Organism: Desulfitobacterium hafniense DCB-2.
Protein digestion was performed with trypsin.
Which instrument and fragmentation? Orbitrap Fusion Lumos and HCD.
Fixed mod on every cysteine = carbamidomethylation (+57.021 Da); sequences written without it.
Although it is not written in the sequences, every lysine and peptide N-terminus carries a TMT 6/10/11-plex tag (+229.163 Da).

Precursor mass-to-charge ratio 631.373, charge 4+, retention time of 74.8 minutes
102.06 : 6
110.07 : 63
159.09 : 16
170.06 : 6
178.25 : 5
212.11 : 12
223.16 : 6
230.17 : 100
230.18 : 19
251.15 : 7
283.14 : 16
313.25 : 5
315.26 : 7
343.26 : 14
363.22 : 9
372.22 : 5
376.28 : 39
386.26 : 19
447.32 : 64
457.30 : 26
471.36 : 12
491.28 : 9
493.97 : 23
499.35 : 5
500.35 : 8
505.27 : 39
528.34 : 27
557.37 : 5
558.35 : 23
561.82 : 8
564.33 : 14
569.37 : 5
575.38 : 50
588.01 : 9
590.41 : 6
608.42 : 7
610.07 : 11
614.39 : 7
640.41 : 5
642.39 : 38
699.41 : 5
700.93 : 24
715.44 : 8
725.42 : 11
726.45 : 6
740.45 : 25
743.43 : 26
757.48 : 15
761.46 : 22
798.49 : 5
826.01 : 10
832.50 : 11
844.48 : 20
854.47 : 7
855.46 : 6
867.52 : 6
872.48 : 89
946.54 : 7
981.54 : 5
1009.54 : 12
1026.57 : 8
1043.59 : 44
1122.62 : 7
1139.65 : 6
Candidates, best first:
1) INANTEHLKPNAWQAK (99%)
PTMs: only the fixed ones
Formula: C105[13C]12H187N28[15N]3O30
Monoisotopic mass: 2521.4374 Da
Bonds covered: 15 of 15
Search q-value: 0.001
Measured neutral mass: 2521.463 Da
Residues whose order the peaks leave open: none
Marked peaks: immonium E 102.06; immonium H 110.07; immonium W 159.09; internal PN 212.11; internal HL-CO 223.16; tag ion 230.17; internal HL 251.15; internal PNA 283.14; a1 315.26; b1 343.26; y1 376.28; y2 447.32; b2 457.30; internal LK 471.36; b9+++ 493.97; a3 500.35; b7++ 505.27; b3 528.34; y3-H2O 557.37; y3-NH3 558.35; b8++ 561.82; b11+++ 564.33; internal KPN 569.37; y3 575.38; b12+++ 588.01; internal HLK 608.42; a4 614.39; internal KPNA 640.41; b4 642.39; y8++ 700.93; a5 715.44; b5-H2O 725.42; b9++ 740.45; b5 743.43; y9++ 757.48; y4 761.46; y10++ 826.01; y5 832.50; a6 844.48; b6-H2O 854.47; b6-NH3 855.46; b6 872.48; y6 946.54; a7 981.54; b7 1009.54; y7-NH3 1026.57; y7 1043.59; b8 1122.62